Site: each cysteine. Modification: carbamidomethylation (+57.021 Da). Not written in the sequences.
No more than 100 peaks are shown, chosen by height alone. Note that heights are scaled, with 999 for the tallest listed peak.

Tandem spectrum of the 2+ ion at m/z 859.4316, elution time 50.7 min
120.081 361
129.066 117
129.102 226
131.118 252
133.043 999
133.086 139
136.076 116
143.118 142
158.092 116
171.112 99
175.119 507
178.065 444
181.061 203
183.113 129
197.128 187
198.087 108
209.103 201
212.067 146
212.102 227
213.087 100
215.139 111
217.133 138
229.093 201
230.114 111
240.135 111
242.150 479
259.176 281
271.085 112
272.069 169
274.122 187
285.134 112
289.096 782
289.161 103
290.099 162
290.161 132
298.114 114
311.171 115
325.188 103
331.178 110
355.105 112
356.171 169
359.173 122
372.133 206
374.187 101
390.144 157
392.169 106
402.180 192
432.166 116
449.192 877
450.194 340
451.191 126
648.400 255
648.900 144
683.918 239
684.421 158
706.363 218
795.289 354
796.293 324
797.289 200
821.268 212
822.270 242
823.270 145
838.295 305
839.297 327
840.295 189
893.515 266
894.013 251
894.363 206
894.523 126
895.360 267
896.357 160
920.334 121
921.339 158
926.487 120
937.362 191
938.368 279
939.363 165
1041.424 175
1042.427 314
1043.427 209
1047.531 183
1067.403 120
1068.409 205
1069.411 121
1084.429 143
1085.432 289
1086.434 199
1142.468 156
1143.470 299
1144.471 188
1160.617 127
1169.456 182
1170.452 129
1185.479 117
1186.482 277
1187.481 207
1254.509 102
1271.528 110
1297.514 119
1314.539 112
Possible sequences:
* NNSELLNNLGNFVNR (probable)
Theoretical neutral mass: 1716.8543 Da | Intensity explained: 10% | Bond coverage: 6 of 14 | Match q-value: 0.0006
Peak assignments: 120.081 (immonium F); 158.092 (y1-NH3); 175.119 (y1); 212.067 (b2-NH3); 229.093 (b2); 289.161 (y2); 298.114 (b3-H2O); 706.363 (y6); 1047.531 (y9); 1160.617 (y10)

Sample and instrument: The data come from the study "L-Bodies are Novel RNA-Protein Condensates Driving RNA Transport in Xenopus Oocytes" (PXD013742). organism=Xenopus laevis. Experimental condition: material: oocyte lysate, cross-linked, size-exclusion void-volume fractions; time: stage II oocyte. The protein sample was treated with trypsin for digestion. These spectra were measured on Q Exactive.